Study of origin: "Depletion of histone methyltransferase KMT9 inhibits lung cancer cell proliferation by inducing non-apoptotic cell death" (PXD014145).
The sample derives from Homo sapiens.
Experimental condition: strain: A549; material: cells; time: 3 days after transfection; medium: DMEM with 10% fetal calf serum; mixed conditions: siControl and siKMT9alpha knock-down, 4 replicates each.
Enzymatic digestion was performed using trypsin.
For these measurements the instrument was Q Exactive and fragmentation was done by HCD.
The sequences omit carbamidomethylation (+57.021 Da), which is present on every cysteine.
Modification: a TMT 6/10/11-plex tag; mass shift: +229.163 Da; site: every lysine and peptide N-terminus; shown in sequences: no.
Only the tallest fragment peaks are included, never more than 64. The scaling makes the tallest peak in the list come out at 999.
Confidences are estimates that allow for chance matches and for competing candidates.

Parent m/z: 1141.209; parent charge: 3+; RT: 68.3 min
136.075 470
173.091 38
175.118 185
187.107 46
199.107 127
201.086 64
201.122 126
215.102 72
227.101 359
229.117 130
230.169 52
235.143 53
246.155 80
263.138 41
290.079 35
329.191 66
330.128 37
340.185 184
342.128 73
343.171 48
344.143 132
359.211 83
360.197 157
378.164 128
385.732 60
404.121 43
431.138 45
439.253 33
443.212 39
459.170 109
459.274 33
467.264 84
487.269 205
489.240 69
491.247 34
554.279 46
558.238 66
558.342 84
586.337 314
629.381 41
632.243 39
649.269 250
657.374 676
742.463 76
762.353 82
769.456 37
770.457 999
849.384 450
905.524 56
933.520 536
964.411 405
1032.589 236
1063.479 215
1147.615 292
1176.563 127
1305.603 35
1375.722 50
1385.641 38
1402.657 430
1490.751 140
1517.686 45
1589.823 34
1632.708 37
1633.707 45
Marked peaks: 175.118 y(1) | 246.155 y(2) | 360.197 y(3) | 489.240 y(4) | 649.269 y(5) | 762.353 y(6) | 849.384 y(7) | 964.411 y(8) | 1063.479 y(9) | 1176.563 y(10) | 1305.603 y(11) | 1402.657 y(12) | 1517.686 y(13) | 1632.708 y(14) | 359.211 b(1) | 487.269 b(2) | 586.337 b(3) | 657.374 b(4) | 770.457 b(5) | 933.520 b(6) | 1032.589 b(7) | 1147.615 b(8) | 1375.722 b(10) | 1490.751 b(11) | 1589.823 b(12) | 343.171 y(3)-NH3 | 632.243 y(5)-NH3 | 1385.641 y(12)-NH3 | 459.274 a(2) | 558.342 a(3) | 629.381 a(4) | 742.463 a(5) | 905.524 a(6) | 173.091 internal-AE-CO | 187.107 internal-VD-CO | 199.107 internal-PE-CO | 201.086 internal-AE | 201.122 internal-SI | 215.102 internal-VD | 227.101 internal-PE | 229.117 internal-DL | 235.143 internal-YV-CO | 263.138 internal-YV | 290.079 internal-CE | 330.128 internal-DDV | 340.185 internal-PEL | 342.128 internal-DPE | 344.143 internal-DLD | 378.164 internal-YVD | 404.121 internal-CEN | 431.138 internal-AEDD | 439.253 internal-PELV | 443.212 internal-VDLD | 459.170 internal-DLDD | 491.247 internal-LYVD | 554.279 internal-PELVD | 136.075 imm. Y | 230.169 whole tag | 1633.707 y(14) M+1
Putative peptide: EQVALYVDLDDVAEDDPELVDSICENAR
Chance of being right: 99%
PTMs: only the fixed ones | Molecular formula: C142[13C]4H230N35[15N]O56S | Intensity explained: 97% | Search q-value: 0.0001 | Protein's organism: Homo sapiens